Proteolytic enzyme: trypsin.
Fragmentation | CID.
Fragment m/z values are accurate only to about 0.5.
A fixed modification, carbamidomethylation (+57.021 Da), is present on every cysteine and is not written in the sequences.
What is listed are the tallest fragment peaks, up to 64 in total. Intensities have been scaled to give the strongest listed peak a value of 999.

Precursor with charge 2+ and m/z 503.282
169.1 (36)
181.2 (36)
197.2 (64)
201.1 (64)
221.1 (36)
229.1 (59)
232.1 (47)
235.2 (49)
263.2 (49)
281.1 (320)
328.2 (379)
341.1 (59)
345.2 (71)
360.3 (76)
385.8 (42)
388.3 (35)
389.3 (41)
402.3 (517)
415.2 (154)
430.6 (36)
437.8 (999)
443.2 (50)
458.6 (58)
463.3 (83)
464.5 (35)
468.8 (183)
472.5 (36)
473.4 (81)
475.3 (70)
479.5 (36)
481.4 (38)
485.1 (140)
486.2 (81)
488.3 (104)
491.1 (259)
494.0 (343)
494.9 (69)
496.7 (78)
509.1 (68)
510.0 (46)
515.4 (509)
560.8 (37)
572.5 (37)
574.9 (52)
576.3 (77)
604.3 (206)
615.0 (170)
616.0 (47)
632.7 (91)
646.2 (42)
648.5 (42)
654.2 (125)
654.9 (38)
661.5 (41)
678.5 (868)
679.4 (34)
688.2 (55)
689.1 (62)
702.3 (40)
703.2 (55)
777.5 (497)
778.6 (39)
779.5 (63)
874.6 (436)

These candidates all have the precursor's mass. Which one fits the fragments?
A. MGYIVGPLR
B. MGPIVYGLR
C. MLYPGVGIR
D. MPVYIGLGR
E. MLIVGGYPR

Answer: D, MPVYIGLGR. Match counts for b and y ions: 4 for A, 5 for B, 4 for C, 15 for D and 3 for E.

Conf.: 0.99
Assigned peaks: 201.1 -> a2; 229.1 -> b2; 232.1 -> y2; 328.2 -> b3; 402.3 -> y4; 437.8 -> y8++; 463.3 -> a4; 473.4 -> b4-H2O; 494.0 -> precursor-H2O++; 515.4 -> y5; 604.3 -> b5; 678.5 -> y6; 679.4 -> y6 isotope; 777.5 -> y7; 778.6 -> y7 isotope; 874.6 -> y8